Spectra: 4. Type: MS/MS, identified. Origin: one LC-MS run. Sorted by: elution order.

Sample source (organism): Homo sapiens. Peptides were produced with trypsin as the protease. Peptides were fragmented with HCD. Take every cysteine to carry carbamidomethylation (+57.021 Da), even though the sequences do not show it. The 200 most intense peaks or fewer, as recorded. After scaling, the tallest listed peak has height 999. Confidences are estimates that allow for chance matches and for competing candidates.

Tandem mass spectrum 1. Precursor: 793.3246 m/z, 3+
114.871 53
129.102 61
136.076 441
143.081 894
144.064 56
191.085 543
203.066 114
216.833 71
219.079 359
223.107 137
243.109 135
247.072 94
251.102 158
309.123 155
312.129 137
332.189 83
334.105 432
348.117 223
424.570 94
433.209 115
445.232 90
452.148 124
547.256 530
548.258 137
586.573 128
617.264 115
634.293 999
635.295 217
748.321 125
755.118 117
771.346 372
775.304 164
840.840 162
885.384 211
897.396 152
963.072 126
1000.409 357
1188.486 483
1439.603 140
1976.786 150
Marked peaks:
433.209  y(5)
547.256  y(7) +GG
634.293  y(8) +S
771.346  y(9) +H
885.384  y(10) +N
1000.409  y(11) +D
1188.486  y(13) +GM
840.840  y(17)^2+
897.396  y(18)^2+ +L
219.079  b(2) +SM
334.105  b(3) +D
617.264  y(8)-NH3
775.304  y(16)-NH3^2+
191.085  a(2)
203.066  internal DS
223.107  internal SY-CO
243.109  internal NQ
247.072  internal MD
251.102  internal SY
136.076  imm. Y
548.258  y(7) isotope
635.295  y(8) isotope
Hits:
  SMDSYLNQSYGMDNHSGGGGGSR picked at isotope +1 (fairly high, 90%)
Modified residues: none
From protein: DBIRD complex subunit ZNF326 (ZNF326, Q5BKZ1)
Order not fixed by the main ion series: S1-M2, S4-Y5, N7-Y10, G11-M12, G19-R23

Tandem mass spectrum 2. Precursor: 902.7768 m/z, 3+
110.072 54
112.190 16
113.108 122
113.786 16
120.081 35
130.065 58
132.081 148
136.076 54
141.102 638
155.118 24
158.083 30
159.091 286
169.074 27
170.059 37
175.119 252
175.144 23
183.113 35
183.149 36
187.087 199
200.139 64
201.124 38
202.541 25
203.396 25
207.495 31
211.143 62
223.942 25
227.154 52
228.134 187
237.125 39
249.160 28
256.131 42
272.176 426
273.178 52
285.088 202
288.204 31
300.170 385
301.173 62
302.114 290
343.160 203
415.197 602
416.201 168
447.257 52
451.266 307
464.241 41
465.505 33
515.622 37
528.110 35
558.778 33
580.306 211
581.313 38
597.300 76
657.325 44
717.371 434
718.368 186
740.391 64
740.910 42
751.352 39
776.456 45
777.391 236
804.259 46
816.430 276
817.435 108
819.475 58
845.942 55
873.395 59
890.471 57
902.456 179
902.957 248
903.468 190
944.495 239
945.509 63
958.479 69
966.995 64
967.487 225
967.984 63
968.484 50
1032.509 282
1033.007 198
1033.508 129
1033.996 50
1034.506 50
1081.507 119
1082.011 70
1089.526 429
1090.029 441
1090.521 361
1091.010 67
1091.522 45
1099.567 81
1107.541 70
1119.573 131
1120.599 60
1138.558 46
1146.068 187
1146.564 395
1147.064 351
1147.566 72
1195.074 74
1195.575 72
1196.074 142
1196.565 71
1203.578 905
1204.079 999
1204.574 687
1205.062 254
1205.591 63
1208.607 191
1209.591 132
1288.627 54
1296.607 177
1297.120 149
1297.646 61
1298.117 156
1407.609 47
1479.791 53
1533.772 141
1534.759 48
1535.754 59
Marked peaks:
175.119  y(1) +R
288.204  y(2) +L
451.266  y(3) +Y
580.306  y(4) +E
717.371  y(5) +H
816.430  y(6) +V
944.495  y(7) +Q
1208.607  y(9) +TY
1533.772  y(12) +PVE
966.995  y(15)^2+ +ENR
1032.509  y(16)^2+ +M
1089.526  y(17)^2+ +N
1146.068  y(18)^2+ +L
1203.578  y(19)^2+ +D
1296.607  y(20)^2+ +W
300.170  b(2) +IW
415.197  b(3) +D
464.241  y(7)-NH3^2+
958.479  y(15)-NH3^2+
1195.074  y(19)-NH3^2+
272.176  a(2)
200.139  internal LN-CO
228.134  internal LN
302.114  internal WD
343.160  internal DLN
110.072  imm. H
136.076  imm. Y
159.091  imm. W
273.178  a(2) isotope
301.173  b(2) isotope
416.201  b(3) isotope
581.313  y(4) isotope
817.435  y(6) isotope
1033.007  y(16)^2+ isotope
1033.508  y(16)^2+ 2nd isotope
1090.029  y(17)^2+ isotope
1090.521  y(17)^2+ 2nd isotope
1146.564  y(18)^2+ isotope
1147.064  y(18)^2+ 2nd isotope
1147.566  y(18)^2+ 3rd isotope
1195.575  y(19)-NH3^2+ isotope
1196.074  y(19)-NH3^2+ 2nd isotope
1196.565  y(19)-NH3^2+ 3rd isotope
1204.079  y(19)^2+ isotope
1204.574  y(19)^2+ 2nd isotope
1297.120  y(20)^2+ isotope
Hits:
  IWDLNMENRPVETYQVHEYLR picked at isotope +1 (fairly high, 90%)
Modified residues: none
From protein: Serine/threonine-protein phosphatase 2A 55 kDa regulatory subunit B alpha isoform (PPP2R2A, P63151)
Order not fixed by the main ion series: E7-R9, P10-E12, T13-Y14

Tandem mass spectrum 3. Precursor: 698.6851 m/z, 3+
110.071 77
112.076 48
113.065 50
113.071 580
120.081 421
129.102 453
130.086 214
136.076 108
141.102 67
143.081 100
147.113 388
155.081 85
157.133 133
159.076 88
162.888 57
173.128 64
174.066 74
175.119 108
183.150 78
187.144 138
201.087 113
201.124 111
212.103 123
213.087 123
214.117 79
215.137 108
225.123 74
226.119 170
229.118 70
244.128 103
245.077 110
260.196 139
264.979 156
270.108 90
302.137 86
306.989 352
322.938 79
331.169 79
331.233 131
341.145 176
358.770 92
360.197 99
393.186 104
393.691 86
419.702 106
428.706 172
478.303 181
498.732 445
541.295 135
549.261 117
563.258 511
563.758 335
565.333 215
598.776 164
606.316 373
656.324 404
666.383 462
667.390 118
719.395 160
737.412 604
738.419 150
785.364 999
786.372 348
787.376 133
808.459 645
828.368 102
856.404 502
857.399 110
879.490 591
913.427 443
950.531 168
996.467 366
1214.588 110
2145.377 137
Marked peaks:
147.113  y(1) +K
260.196  y(2) +I
331.233  y(3) +A
478.303  y(4) +F
565.333  y(5) +S
666.383  y(6) +T
737.412  y(7) +A
808.459  y(8) +A
879.490  y(9) +A
950.531  y(10) +A
129.102  y(1)-H2O
130.086  y(1)-NH3
214.117  internal AAA
226.119  internal AAT-H2O
244.128  internal AAT
120.081  imm. F
667.390  y(6) isotope
738.419  y(7) isotope
Hits:
  [+42.0106]-ATLDVDEAGTEAAAATSFAIK (fairly high, 90%)
Modified residues: acetylation on the N-terminus
From protein: Kallistatin (SERPINA4, P29622)
Order not fixed by the main ion series: A1-E11

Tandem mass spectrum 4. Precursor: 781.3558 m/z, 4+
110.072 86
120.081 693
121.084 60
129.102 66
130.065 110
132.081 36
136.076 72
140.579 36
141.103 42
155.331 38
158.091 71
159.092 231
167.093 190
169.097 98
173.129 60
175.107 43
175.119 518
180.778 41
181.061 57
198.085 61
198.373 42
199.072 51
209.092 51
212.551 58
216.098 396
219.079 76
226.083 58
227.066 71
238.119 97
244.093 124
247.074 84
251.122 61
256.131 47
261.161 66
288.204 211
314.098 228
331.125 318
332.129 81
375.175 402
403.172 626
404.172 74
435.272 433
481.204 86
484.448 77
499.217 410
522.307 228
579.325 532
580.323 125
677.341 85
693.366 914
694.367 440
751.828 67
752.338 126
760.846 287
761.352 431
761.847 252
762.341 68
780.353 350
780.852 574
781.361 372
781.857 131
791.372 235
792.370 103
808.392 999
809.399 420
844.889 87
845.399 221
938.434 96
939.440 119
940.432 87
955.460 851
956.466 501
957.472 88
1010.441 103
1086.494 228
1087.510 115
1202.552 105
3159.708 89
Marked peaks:
175.119  y(1) +R
288.204  y(2) +L
435.272  y(3) +F
522.307  y(4) +S
579.325  y(5) +G
693.366  y(6) +N
808.392  y(7) +D
955.460  y(8) +F
1086.494  y(9) +M
158.091  y(1)-NH3
791.372  y(7)-NH3
938.434  y(8)-NH3
209.092  b(2)-H2O
403.172  b(4)-H2O
760.846  b(14)-H2O^2+
761.352  b(14)-NH3^2+
844.889  b(16)-H2O^2+
845.399  b(16)-NH3^2+
1010.441  b(19)-NH3^2+
256.131  a(3)
781.361  precursor^4+
141.103  internal PA-CO
169.097  internal PA
198.085  internal SQ-H2O
216.098  internal SQ
219.079  internal DM-CO
244.093  internal QD
247.074  internal DM
261.161  internal FL
331.125  internal SQD
499.217  internal PASQD
110.072  imm. H
120.081  imm. F
136.076  imm. Y
159.092  imm. W
121.084  imm. F isotope
332.129  internal SQD isotope
404.172  b(4)-H2O isotope
580.323  y(5) isotope
694.367  y(6) isotope
761.847  b(14)-NH3^2+ isotope
792.370  y(7)-NH3 isotope
809.399  y(7) isotope
956.466  y(8) isotope
957.472  y(8) 2nd isotope
Hits:
  EPGHPGKGNYWSLDPASQDMFDNGSFLR (fairly high, 90%)
Modified residues: none
Order not fixed by the main ion series: E1-D19